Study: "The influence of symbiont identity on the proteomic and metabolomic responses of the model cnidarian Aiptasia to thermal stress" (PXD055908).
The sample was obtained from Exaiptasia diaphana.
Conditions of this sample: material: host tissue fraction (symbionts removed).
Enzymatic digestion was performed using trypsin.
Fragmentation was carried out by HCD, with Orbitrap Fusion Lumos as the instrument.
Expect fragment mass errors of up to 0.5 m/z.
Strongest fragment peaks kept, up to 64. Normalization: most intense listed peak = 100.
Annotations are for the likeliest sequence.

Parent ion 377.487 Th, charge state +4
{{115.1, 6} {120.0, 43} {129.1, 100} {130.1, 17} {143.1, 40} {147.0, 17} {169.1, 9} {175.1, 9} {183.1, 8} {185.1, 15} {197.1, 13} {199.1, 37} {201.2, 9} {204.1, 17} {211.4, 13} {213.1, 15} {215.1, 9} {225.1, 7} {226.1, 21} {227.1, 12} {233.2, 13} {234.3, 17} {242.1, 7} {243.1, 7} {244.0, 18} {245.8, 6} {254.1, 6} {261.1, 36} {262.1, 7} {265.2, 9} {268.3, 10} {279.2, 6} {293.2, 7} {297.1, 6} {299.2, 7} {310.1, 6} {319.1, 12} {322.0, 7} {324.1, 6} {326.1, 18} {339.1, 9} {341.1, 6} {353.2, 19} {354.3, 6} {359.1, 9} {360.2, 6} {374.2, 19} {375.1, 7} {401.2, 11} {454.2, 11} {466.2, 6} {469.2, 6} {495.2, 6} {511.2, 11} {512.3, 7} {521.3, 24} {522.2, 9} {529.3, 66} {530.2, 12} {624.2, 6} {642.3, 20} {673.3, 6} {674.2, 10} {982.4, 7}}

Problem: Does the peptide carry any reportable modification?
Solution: No reportable modification.

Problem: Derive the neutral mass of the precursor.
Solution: Evaluating 4 × (m/z − 1.00728) gives 1505.919 Da.

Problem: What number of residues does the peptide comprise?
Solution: Length: 14 residues.

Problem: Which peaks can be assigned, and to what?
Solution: y_1+ +K at 147.0; y_2+ +G at 204.1; y_3+ +D at 319.1; y_5+ +PL at 529.3; y_5++ at 265.2; y_9+ at 982.4; b_3++ +IIG at 143.1; y_1-H2O+ at 129.1; y_5-H2O+ at 511.2; a_2+ at 199.1; y_5+ iso1 at 530.2

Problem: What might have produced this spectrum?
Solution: IIGIKPDLKPLDGK, probability 99%